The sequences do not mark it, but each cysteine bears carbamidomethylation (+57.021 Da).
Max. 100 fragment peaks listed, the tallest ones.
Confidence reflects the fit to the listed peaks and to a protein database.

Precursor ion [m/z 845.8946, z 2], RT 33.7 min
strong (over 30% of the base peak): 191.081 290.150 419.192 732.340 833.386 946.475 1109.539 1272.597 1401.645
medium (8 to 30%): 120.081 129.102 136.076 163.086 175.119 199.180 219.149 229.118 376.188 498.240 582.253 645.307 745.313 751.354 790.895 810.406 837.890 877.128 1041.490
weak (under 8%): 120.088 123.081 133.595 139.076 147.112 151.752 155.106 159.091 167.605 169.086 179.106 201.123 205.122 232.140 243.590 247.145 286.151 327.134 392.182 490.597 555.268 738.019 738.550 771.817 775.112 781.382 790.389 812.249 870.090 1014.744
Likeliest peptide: [Carbamyl]-FVEYYLTSFHEGR
Confidence in the match: very high, 99%
Modifications: carbamylation on the N-terminus; Formula: C79H107N19O23; Calculated mass: 1689.7787 Da; Protein: Oxysterol-binding protein-related protein 11 (OSBPL11, Q9BXB4); Residues: 428-440; Species: Homo sapiens; Observed mass: 1689.775 Da
What each peak is:
120.081: imm F
136.076: imm Y
163.086: a(1)
175.119: y(1)
191.081: b(1)
201.123: internal VE-CO
229.118: internal VE
232.140: y(2)
290.150: b(2)
327.134: internal YY
392.182: internal VEY
419.192: b(3)
498.240: y(4)
555.268: y(9)^2
582.253: b(4)
645.307: y(5)
732.340: y(6)
745.313: b(5)
833.386: y(7)
946.475: y(8)
1109.539: y(9)
1272.597: y(10)
1401.645: y(11)

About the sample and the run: The sample material stems from Homo sapiens. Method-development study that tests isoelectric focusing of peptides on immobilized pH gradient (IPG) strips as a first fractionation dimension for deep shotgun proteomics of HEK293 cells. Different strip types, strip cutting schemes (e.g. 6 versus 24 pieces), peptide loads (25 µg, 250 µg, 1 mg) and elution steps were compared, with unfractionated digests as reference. Conditions of this sample: run type: fraction series; strain: HEK293; material: cells; fraction: 09. The proteins had been digested by trypsin. Fragment ions were generated by HCD.